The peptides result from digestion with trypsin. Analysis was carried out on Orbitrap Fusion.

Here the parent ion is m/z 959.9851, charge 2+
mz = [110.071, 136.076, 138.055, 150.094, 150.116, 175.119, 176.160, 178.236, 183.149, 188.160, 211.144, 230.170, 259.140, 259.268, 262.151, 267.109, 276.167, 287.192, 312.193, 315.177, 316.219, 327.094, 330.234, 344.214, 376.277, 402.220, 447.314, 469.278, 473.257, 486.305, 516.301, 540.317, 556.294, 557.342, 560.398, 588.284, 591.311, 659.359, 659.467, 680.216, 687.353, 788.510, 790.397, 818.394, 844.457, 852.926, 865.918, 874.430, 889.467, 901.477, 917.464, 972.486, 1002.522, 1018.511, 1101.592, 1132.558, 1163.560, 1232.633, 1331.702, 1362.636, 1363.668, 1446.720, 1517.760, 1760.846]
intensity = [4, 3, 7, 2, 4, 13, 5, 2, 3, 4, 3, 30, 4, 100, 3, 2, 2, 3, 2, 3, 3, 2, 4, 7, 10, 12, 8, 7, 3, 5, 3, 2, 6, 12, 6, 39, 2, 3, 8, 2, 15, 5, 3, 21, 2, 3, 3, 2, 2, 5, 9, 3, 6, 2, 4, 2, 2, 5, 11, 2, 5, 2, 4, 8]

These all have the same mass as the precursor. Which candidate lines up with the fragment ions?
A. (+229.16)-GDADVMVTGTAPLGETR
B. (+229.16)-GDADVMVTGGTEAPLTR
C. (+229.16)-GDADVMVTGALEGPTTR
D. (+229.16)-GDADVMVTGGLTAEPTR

B; (+229.16)-GDADVMVTGGTEAPLTR.

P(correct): 90%
Peak labels: b4+ at 588.28, cleaved tag at 230.17, b6+ at 818.39, b5+ at 687.35, y1+ at 175.12, y5+ at 557.34, b2+ at 402.22, y13+ at 1331.70, b7+ at 917.46, y4-NH3+ at 469.28, y10+ at 1002.52, y12+ at 1232.63, y9+ at 901.48, y4+ at 486.31, y11+ at 1101.59, y2-NH3+ at 259.14, y15+ at 1517.76, a5+ at 659.36, b3+ at 473.26, b1+ at 287.19, a6+ at 790.40, internal-PL-CO at 183.15, internal-PL at 211.14, y14+ at 1446.72, b12+ at 1362.64, b8+ at 1018.51, a7+ at 889.47, b10+ at 1132.56, y5-NH3+ at 540.32, y2+ at 276.17, y8+ at 844.46, internal-PLT at 312.19